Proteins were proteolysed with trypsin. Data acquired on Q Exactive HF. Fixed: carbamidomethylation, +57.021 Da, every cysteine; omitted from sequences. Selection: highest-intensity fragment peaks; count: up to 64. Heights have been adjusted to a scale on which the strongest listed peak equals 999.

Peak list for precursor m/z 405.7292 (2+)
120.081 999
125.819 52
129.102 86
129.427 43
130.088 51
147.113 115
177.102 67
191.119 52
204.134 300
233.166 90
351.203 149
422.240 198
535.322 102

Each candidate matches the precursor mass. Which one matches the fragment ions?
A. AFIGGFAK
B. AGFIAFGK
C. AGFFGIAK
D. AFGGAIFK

Result: B, AGFIAFGK. Matched b and y fragment ions: 2 for A, 5 for B, 2 for C and 2 for D.

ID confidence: 0.99
Identified fragments: 120.081 imm F, 129.102 y1-H2O, 130.088 y1-NH3, 147.113 y1, 204.134 y2, 351.203 y3, 422.240 y4, 535.322 y5